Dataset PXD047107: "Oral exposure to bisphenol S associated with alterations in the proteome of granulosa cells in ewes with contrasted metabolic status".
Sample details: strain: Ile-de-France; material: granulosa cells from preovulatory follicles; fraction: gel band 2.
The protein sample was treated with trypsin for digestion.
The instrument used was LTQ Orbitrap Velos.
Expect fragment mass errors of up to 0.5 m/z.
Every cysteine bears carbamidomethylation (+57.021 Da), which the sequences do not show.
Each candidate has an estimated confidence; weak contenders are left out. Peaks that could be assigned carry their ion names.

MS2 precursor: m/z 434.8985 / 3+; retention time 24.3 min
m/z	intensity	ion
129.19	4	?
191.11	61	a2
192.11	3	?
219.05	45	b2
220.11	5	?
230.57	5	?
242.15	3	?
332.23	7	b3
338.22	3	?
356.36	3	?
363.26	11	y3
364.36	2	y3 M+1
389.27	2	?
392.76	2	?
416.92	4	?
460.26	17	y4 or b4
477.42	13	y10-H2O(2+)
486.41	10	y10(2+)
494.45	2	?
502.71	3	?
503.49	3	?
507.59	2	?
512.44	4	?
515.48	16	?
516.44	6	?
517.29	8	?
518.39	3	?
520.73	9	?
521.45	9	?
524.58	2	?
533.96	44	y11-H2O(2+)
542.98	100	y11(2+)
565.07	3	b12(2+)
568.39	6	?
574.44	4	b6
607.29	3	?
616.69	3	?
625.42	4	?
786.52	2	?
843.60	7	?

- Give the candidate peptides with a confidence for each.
  AFLKGGPDGPSTR 0.99

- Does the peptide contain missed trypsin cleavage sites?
  The peptide has 1, after K4.

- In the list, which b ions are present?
  b2, b3, b6 and b12.

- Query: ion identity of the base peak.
  The peak at m/z 542.98 belongs to y11(2+), i.e. the last 11 residues (LKGGPDGPSTR), charge 2+.

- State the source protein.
  Bifunctional epoxide hydrolase 2 (JEQ12_008915, A0A836A9X7), residues 40 to 52; it is shared, with other genes numbering 1.